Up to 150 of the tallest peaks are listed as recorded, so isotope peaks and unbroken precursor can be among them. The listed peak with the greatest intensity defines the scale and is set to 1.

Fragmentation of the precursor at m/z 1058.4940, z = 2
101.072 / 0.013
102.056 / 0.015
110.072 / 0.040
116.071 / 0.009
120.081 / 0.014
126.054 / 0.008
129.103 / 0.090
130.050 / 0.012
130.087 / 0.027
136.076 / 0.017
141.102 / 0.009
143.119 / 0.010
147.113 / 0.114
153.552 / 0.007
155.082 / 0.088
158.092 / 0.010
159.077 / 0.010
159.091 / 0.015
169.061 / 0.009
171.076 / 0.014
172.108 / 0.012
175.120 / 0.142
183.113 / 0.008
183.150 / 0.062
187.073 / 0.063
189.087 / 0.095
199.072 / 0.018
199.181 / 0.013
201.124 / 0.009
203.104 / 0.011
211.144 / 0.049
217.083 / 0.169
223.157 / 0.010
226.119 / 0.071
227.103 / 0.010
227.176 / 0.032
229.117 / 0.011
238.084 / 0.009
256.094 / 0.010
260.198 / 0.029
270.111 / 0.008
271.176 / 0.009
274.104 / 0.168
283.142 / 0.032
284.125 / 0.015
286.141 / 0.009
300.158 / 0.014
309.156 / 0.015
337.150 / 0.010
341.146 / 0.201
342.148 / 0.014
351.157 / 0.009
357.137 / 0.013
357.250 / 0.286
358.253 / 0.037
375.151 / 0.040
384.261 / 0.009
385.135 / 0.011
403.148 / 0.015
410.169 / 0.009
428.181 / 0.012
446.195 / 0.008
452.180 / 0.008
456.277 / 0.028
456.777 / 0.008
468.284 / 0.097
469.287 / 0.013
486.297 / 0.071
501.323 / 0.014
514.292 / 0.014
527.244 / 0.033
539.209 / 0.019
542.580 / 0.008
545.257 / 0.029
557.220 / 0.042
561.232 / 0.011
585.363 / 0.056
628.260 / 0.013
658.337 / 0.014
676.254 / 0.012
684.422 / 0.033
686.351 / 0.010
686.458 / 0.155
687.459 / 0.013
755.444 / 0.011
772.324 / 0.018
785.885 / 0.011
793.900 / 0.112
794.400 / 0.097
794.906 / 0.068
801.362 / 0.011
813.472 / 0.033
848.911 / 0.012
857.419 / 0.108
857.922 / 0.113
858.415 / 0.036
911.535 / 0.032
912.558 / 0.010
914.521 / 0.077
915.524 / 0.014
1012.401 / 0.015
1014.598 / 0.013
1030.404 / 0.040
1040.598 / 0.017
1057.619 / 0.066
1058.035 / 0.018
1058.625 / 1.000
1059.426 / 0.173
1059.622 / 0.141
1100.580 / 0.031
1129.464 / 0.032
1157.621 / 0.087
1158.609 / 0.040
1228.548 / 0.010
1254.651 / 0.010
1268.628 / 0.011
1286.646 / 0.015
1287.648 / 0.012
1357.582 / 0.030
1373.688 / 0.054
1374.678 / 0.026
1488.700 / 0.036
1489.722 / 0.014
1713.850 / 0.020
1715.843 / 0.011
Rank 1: SEGEPGADSEGWTEVVEPIK
Assignment confidence: 99%
Modifications: none | Calculated mass: 2114.9644 Da | Matched intensity: 48% | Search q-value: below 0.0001 | From protein: Allantoicase (alc-1, P18407) | Residues: 293-312 | Precursor neutral mass: 2114.973 Da | Residues whose order the peaks leave open: S1-E2, P5-G6
Peak identities: 357.250 [y(3)], 341.146 [internal-GEPG], 217.083 [b(2)], 274.104 [b(3)], 147.113 [y(1)], 857.922 [y(16)++ iso1], 857.419 [y(16)++], 468.284 [y(4)-H2O], 189.087 [a(2)], 129.103 [y(1)-H2O], 155.082 [internal-PG], 1157.621 [y(10)], 914.521 [y(8)], 226.119 [internal-PGA], 486.297 [y(4)], 187.073 [internal-EG], 183.150 [internal-PI-CO], 585.363 [y(5)], 1373.688 [y(12)], 211.144 [internal-PI], 557.220 [b(6)], 375.151 [a(4)], 358.253 [y(3) iso1], 1488.700 [y(13)], 813.472 [y(7)], 684.422 [y(6)], 1100.580 [y(9)], 260.198 [y(2)], 130.087 [y(1)-NH3], 1713.850 [y(16)], 539.209 [b(6)-H2O], 199.072 [b(2)-H2O], 284.125 [internal-GEP], 159.091 [immonium W], 1286.646 [y(11)], 403.148 [b(4)], 102.056 [immonium E], 342.148 [internal-GEPG iso1], 915.524 [y(8) iso1], 469.287 [y(4)-H2O iso1], 628.260 [b(7)], 848.911 [y(16)-NH3++], 428.181 [internal-PGADS], 1287.648 [y(11) iso1], 385.135 [b(4)-H2O], 229.117 [internal-EV], 227.103 [internal-EP], 256.094 [b(3)-H2O], 159.077 [internal-EG-CO], 201.124 [internal-EV-CO], 169.061 [internal-EG-H2O]

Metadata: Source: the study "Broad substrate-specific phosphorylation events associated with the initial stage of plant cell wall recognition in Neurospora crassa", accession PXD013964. Origin (species): Neurospora crassa. Mycelia lysed, reduced, alkylated, trypsin digested, C18 desalted; 200 µg peptides enriched for phosphopeptides by Fe3+-NTA IMAC; label-free LC-MS/MS on Q Exactive (HF) for global and phospho-proteome. Sample details: strain: FGSC 2489; genotype: wild type; medium: Vogel's salts, pre-grown on 2% sucrose; treatment: D-xylose; dose: 2 mM; time: 2 minute. Protease for the digest: trypsin.